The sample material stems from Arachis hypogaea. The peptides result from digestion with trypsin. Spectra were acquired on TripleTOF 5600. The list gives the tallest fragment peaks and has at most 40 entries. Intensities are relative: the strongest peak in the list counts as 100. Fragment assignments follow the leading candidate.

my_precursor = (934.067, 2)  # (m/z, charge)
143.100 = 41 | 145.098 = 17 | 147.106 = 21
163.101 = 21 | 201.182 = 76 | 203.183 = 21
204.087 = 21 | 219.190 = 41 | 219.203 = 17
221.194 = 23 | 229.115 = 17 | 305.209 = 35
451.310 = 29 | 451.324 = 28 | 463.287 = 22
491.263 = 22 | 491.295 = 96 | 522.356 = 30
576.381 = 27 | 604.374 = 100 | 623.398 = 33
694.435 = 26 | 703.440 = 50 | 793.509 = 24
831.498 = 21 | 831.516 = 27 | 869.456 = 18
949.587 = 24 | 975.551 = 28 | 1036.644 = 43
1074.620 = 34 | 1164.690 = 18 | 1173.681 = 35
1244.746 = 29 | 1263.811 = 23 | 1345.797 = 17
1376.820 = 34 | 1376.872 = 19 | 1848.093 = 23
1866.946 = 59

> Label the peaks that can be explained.
451.324	y1
522.356	y2
623.398	y3
694.435	y4
793.509	y5
949.587	y7
1036.644	y8
1164.690	y9
1376.820	y11
491.295	b1
604.374	b2
703.440	b3
831.498	b4
975.551	b6
1074.620	b7
1173.681	b8
1244.746	b9
1345.797	b10
576.381	a2
305.209	tag ion

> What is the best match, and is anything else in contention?
1. (+304.21)-WIVQSGVVATAK(+304.21) (confidence 99%)

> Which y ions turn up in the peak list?
y1, y2, y3, y4, y5, y7, y8, y9 and y11.